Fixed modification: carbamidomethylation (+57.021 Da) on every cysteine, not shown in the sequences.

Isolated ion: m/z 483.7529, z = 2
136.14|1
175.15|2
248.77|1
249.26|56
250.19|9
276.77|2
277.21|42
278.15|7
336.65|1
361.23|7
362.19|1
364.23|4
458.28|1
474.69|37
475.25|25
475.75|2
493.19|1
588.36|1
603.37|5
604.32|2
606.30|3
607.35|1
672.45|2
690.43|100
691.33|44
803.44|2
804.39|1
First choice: YLSELWR - 0.99
Elemental formula: C46H67N11O12
Theoretical neutral mass: 965.4971 Da
Explained intensity: 85%
Organism: Prymnesium parvum
Order not shown by the fragments: E4-L5
Identified fragments: y1 +R 175.15, y2 +W 361.23, y4 +EL 603.37, y5 +S 690.43, y6 +L 803.44, b2 +YL 277.21, b3 +S 364.23, b5 +EL 606.30, b5-H2O 588.36, a2 249.26, precursor-H2O++ 474.69, y2 M+1 362.19, y4 M+1 604.32, b5 M+1 607.35, y5 M+1 691.33, y6 M+1 804.39

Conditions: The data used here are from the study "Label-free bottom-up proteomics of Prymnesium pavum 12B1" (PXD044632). The sample was sourced from Prymnesium parvum. The sample: strain: 12B1; material: lyophilized cell pellet; extract: tryptic peptides (urea/SDS lysate). The digest was prepared with trypsin. Fragmentation: CID; instrument: Orbitrap Fusion. Fragment m/z values are accurate only to about 0.5.